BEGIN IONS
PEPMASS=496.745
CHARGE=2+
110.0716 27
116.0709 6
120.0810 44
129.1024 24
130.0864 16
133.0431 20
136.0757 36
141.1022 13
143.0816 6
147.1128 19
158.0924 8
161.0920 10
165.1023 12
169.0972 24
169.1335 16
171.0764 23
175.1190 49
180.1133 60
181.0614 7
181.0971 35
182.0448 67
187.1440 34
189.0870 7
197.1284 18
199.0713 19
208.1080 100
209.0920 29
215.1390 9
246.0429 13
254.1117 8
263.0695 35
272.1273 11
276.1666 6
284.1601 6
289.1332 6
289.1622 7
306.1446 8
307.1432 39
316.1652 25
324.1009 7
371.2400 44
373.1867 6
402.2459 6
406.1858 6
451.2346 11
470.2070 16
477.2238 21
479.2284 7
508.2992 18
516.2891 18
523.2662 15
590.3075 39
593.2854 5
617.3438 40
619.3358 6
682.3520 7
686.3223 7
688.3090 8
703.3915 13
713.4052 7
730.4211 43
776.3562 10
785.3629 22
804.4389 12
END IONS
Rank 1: DM(+15.99)LTNLNR, probability 0.85; or M(+15.99)DITNLNR, probability 0.15
The fragments do not clearly separate these candidates.
PTMs: oxidation on M2 | Matched intensity: 15% | Bonds covered: 5 of 7 | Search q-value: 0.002 | Residues whose order the peaks leave open: D1-M2, L3-T4
Marked peaks (top candidate): y1 +R = 175.1190 | y2 +N = 289.1622 | y3 +L = 402.2459 | y4 +N = 516.2891 | y6 +LT = 730.4211 | b2 +DM(+15.99) = 263.0695 | y1-NH3 = 158.0924 | b2-CH4SO = 199.0713 | b6-H2O = 686.3223

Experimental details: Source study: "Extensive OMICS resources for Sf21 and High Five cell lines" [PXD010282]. Organisms in this study: Spodoptera frugiperda and Trichoplusia ni. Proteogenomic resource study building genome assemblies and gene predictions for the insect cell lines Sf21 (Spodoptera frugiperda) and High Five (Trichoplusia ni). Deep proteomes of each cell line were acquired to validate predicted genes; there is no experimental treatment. Sample conditions: strain: Sf21; material: cells; extract: tryptic peptides, high pH reversed-phase prefractionated; method: MaxQuant Andromeda peak list, HCD FTMS. Peptides were produced with trypsin as the protease. Note that fragments of known charge are reported as if singly charged.